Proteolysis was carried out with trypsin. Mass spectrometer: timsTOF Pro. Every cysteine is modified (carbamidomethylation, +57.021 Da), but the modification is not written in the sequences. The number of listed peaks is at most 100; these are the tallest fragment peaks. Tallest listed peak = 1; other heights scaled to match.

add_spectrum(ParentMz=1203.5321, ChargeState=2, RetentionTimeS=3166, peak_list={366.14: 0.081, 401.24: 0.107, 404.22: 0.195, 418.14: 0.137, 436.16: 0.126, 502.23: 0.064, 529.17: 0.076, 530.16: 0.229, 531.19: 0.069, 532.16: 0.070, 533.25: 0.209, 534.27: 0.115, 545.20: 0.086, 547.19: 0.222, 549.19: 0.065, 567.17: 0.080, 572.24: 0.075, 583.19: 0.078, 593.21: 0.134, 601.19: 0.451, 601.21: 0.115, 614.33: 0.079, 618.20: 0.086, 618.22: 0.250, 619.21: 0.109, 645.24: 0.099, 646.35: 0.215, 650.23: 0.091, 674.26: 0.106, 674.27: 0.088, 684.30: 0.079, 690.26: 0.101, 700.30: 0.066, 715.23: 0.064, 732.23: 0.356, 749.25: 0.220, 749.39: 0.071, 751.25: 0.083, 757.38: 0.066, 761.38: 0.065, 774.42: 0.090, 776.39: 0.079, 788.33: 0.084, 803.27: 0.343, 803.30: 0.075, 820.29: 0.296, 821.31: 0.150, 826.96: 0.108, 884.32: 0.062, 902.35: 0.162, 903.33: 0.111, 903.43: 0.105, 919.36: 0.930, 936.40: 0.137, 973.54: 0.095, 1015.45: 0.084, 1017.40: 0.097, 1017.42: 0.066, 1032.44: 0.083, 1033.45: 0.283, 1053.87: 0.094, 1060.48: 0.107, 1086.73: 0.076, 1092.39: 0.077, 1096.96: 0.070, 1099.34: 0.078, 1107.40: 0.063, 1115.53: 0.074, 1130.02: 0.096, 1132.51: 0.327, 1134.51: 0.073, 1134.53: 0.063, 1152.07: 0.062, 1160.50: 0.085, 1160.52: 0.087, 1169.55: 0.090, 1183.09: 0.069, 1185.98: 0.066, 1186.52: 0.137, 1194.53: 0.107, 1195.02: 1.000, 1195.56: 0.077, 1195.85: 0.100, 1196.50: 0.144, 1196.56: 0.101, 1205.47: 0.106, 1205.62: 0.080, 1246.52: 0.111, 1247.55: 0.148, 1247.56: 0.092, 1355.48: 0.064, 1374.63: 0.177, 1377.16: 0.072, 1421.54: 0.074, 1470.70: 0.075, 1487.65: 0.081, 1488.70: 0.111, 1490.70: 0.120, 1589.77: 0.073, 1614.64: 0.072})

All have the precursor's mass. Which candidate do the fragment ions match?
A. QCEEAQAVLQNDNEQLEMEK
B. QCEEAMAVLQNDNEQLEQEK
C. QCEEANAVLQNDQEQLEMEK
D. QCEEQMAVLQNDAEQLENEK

QCEEAMAVLQNDNEQLEQEK (B). Matched b and y ions: 5 for A, 14 for B, 5 for C and 2 for D.

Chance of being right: 0.99
Peak annotations: 404.22 = y3, 418.14 = b3, 529.17 = b4-H2O, 530.16 = b4-NH3, 533.25 = y4, 547.19 = b4, 601.19 = b5-NH3, 618.22 = b5, 646.35 = y5, 732.23 = b6-NH3, 749.25 = b6, 757.38 = y6-NH3, 803.27 = b7-NH3, 820.29 = b7, 902.35 = b8-NH3, 903.43 = y7, 919.36 = b8, 1032.44 = b9, 1132.51 = y9, 1160.50 = b10, 1194.53 = parent-H2O²⁺, 1195.02 = parent-NH3²⁺, 1374.63 = y11, 1614.64 = b14-H2O